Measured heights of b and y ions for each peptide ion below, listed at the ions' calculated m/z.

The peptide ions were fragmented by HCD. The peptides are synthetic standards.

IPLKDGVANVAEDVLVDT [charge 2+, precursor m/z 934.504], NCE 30
211.144 5.0% = b2 / 235.092 8.0% = y2 / 324.228 5.0% = b3 / 334.161 3.0% = y3 / 504.298 4.0% = b10^2 /
539.816 2.0% = b11^2 / 604.338 4.0% = b12^2 / 661.851 100.0% = b13^2 / 711.385 34.0% = b14^2 / 723.440 9.0% = b7 /
767.927 13.0% = b15^2 / 794.477 7.0% = b8 / 817.462 3.0% = b16^2 / 874.975 4.0% = b17^2 / 908.520 10.0% = b9 /
1007.588 16.0% = b10 / 1078.625 8.0% = b11 / 1207.668 6.0% = b12 / 1322.695 12.0% = b13 / 1421.763 10.0% = b14 /
1534.848 7.0% = b15

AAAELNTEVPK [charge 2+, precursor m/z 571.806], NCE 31
143.081 71.0% = b2 / 147.113 23.0% = y1 / 214.119 34.0% = b3 / 244.166 100.0% = y2 / 343.161 23.0% = b4 /
343.234 17.0% = y3 / 400.729 4.0% = y7^2 / 456.245 7.0% = b5 / 465.251 2.0% = y8^2 / 500.769 6.0% = y9^2 /
570.288 2.0% = b6 / 573.324 18.0% = y5 / 687.367 55.0% = y6 / 800.451 69.0% = y7 / 899.447 2.0% = b9 /
929.494 35.0% = y8 / 1000.531 39.0% = y9 / 1071.568 3.0% = y10

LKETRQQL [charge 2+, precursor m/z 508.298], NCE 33
132.102 2.0% = y1 / 242.186 7.0% = b2 / 371.229 4.0% = b3 / 442.751 7.0% = b7^2 / 451.756 34.0% = y7^2 /
645.368 26.0% = y5 / 774.410 100.0% = y6 / 902.505 10.0% = y7